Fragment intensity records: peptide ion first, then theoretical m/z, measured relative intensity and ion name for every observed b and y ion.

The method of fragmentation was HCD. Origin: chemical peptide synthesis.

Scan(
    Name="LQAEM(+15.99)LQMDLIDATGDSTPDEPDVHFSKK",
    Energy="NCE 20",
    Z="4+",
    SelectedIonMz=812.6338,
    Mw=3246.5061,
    mz=[147.113, 242.150, 313.187, 442.230, 543.783, 589.265, 649.822, 686.992, 700.346, 702.349, 743.862, 801.376, 829.886, 880.410, 915.929, 957.515, 961.448, 973.442, 1002.795, 1029.984, 1076.475, 1086.526, 1086.558, 1144.040, 1189.559, 1209.560, 1298.638, 1302.643],
    rel=[46, 107, 71, 55, 41, 113, 130, 60, 54, 116, 105, 255, 787, 481, 285, 72, 77, 999, 43, 297, 354, 86, 86, 34, 293, 38, 65, 60],
    annotation=["y1", "b2", "b3", "b4", "y9++", "b5", "y11++", "y19+++", "y12++", "b6", "y13++", "y14++", "y15++", "y16++", "y17++", "y8", "b8", "y18++", "y27+++", "y19++", "b9", "y20++", "y9", "y21++", "b10", "y22++", "y11", "b11"]
)

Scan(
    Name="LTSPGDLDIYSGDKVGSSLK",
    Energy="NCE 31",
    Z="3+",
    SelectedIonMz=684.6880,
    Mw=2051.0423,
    mz=[147.113, 215.139, 260.197, 302.171, 347.229, 359.727, 399.224, 417.240, 434.261, 445.751, 489.267, 491.282, 570.798, 590.351, 627.340, 684.854, 718.446, 741.396, 798.909, 827.420, 875.947, 890.494, 919.463, 969.986, 977.526, 1140.589, 1253.674, 1368.701, 1481.785, 1653.833],
    rel=[82, 312, 30, 10, 25, 23, 9, 7, 18, 23, 45, 127, 74, 78, 107, 266, 61, 148, 145, 408, 999, 89, 602, 103, 195, 225, 80, 70, 19, 12],
    annotation=["y1", "b2", "y2", "b3", "y3", "y7++", "b4", "y8++", "y4", "y9++", "y10++", "y5", "y11++", "y6", "y12++", "y13++", "y7", "y14++", "y15++", "y16++", "y17++", "y9", "y18++", "y19++", "y10", "y11", "y12", "y13", "y14", "y16"]
)

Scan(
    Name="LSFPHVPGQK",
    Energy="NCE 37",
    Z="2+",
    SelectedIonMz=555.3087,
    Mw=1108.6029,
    mz=[147.113, 201.123, 275.171, 332.193, 333.190, 348.192, 381.716, 429.246, 445.245, 455.251, 482.256, 498.767, 528.314, 582.303, 665.373, 681.372, 762.426, 835.446, 909.494, 963.505, 996.526],
    rel=[81, 121, 25, 65, 225, 5, 383, 999, 6, 41, 9, 23, 200, 45, 88, 31, 224, 5, 19, 4, 23],
    annotation=["y1", "b2", "y2", "y3", "y6++", "b3", "y7++", "y4", "b4", "y8++", "b9++", "y9++", "y5", "b5", "y6", "b6", "y7", "b8", "y8", "b9", "y9"]
)

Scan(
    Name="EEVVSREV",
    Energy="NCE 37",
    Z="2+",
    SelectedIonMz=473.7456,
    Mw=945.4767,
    mz=[118.086, 247.129, 259.092, 295.169, 358.161, 403.230, 490.262, 589.330, 688.399, 700.362, 817.441],
    rel=[18, 12, 215, 6, 10, 75, 999, 919, 466, 9, 38],
    annotation=["y1", "y2", "b2", "y5++", "b3", "y3", "y4", "y5", "y6", "b6", "y7"]
)

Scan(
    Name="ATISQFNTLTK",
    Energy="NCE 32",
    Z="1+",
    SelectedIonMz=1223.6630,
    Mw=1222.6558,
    mz=[147.113, 173.092, 248.160, 286.176, 361.245, 373.208, 462.292, 501.267, 576.335, 648.335, 723.404, 762.378, 851.462, 863.426, 938.494, 976.510, 1051.578],
    rel=[67, 70, 321, 89, 224, 295, 691, 314, 983, 467, 999, 146, 246, 417, 574, 86, 189],
    annotation=["y1", "b2", "y2", "b3", "y3", "b4", "y4", "b5", "y5", "b6", "y6", "b7", "y7", "b8", "y8", "b9", "y9"]
)

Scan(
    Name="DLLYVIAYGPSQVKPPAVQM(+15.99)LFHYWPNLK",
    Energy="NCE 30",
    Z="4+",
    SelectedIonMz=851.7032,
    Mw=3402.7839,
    mz=[147.113, 229.118, 236.150, 260.197, 329.190, 342.202, 374.240, 471.293, 479.251, 505.266, 604.334, 609.327, 619.655, 657.372, 662.354, 682.845, 717.418, 788.455, 796.408, 799.424, 818.431, 820.435, 872.786, 880.453, 896.465, 928.979, 934.160, 951.519, 957.494, 967.182, 993.027, 1021.537, 1042.561, 1059.232, 1104.562, 1150.622, 1198.633, 1217.647, 1227.144, 1308.675, 1344.194],
    rel=[98, 956, 18, 71, 18, 999, 28, 281, 65, 518, 335, 21, 27, 97, 31, 29, 112, 109, 24, 198, 538, 75, 520, 28, 469, 270, 512, 35, 85, 220, 127, 102, 76, 28, 57, 33, 66, 40, 97, 41, 44],
    annotation=["y1", "b2", "y4++", "y2", "y5++", "b3", "y3", "y4", "y7++", "b4", "b5", "y9++", "y15+++", "y5", "y16+++", "y10++", "b6", "b7", "y12++", "y20+++", "y21+++", "y6", "y22+++", "y14++", "y23+++", "y15++", "y24+++", "b8", "y7", "y25+++", "y16++", "y26+++", "y17++", "y27+++", "y8", "b21++", "y20++", "y9", "y21++", "y22++", "y23++"]
)